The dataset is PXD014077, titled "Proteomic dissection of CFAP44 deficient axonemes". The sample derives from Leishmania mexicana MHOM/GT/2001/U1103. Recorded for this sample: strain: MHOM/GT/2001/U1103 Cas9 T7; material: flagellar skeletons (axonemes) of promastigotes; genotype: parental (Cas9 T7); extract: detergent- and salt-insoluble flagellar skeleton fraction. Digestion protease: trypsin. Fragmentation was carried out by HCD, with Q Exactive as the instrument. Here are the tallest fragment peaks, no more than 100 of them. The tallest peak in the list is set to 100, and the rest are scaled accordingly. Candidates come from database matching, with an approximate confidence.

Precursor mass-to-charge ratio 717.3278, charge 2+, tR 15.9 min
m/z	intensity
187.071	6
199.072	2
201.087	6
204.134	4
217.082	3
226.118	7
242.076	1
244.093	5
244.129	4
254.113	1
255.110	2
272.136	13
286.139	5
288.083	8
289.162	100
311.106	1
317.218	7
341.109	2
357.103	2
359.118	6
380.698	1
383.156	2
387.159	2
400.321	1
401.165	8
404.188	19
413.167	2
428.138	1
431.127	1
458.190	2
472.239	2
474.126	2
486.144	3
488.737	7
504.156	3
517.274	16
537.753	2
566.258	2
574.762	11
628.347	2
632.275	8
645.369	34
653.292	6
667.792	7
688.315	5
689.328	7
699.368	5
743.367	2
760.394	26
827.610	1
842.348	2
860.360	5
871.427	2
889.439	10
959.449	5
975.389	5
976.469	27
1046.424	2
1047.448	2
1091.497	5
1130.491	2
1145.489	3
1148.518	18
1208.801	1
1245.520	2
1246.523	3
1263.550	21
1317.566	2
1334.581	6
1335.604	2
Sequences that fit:
* VADGDSEDKIDNR, very high, 99%
Mods: none; Molecular formula: C56H92N18O26; Explained intensity: 79%; Backbone bonds with an ion: 11 of 12; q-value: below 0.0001
Annotation: y2 = 289.162; y5 = 645.369; y8 = 976.469; y6 = 760.394; y11 = 1263.550; y3 = 404.188; y10 = 1148.518; y4 = 517.274; y2-NH3 = 272.136; y10^2 = 574.762; y7 = 889.439; internal DGD = 288.083; y11^2 = 632.275; y12^2 = 667.792; y8^2 = 488.737; internal AD = 187.071; y12 = 1334.581; internal ADGD = 359.118; y8-NH3 = 959.449; b3 = 286.139; internal ADG = 244.093; y9 = 1091.497; internal DK = 244.129; y11-NH3 = 1246.523; internal SE = 217.082; b11 = 1145.489; y6-NH3 = 743.367; y3-NH3 = 387.159; b5 = 458.190; y5-NH3 = 628.347; internal DKID = 472.239; y7-H2O = 871.427; y11-H2O = 1245.520; internal SE-H2O = 199.072; y12-NH3 = 1317.566; y6^2 = 380.698